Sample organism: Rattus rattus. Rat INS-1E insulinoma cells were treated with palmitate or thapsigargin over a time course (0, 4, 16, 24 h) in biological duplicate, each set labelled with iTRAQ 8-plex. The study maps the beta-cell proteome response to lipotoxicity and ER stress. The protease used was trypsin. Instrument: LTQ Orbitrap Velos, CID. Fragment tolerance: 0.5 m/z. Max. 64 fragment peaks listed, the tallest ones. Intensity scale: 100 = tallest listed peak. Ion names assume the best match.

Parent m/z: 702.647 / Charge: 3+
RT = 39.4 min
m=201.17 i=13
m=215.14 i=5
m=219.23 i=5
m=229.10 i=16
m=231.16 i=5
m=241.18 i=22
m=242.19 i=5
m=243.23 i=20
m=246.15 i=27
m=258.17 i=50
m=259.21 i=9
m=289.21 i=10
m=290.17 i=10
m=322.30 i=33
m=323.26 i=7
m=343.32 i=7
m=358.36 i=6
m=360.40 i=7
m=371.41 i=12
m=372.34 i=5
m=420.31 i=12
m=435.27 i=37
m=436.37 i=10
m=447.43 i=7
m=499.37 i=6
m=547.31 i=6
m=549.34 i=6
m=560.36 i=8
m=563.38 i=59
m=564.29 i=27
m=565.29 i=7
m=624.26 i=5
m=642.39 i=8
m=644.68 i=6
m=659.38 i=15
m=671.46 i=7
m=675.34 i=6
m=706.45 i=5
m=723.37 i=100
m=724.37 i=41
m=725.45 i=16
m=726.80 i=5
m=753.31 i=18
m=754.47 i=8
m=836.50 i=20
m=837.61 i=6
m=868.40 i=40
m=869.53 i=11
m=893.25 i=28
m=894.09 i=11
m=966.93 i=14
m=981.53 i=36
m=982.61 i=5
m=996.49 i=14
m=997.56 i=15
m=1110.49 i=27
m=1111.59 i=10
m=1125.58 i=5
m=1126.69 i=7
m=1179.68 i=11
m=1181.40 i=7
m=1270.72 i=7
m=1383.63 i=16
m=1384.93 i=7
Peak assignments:
  322.30 y2 +M(+15.99)R
  435.27 y3 +I
  563.38 y4 +Q
  723.37 y5 +C(+57.02)
  836.50 y6 +L
  996.49 y7 +C(+57.02)
  1125.58 y8 +E
  420.31 b1 +(+304.21)-D
  624.26 b3 +M(+15.99)G
  753.31 b4 +E
  868.40 b5 +D
  981.53 b6 +L
  1110.49 b7 +E
  1270.72 b8 +C(+57.02)
  1383.63 b9 +L
  893.25 b12++ +C(+57.02)QI
  549.34 b2-H2O
  436.37 y3 13C
  564.29 y4 13C
  724.37 y5 13C
  754.47 b4 13C
  837.61 y6 13C
  869.53 b5 13C
  982.61 b6 13C
  1111.59 b7 13C
Shortlist: {"(+304.21)-DM(+15.99)GEDLEC(+57.02)LC(+57.02)QIM(+15.99)R": "confident"}
Formula: C76[13C]7H140N23[15N]O31S4 | Theoretical neutral mass: 2104.9204 Da | Explained intensity: 58% | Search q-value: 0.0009 | Residues whose order the peaks leave open: M2-G3, M13-R14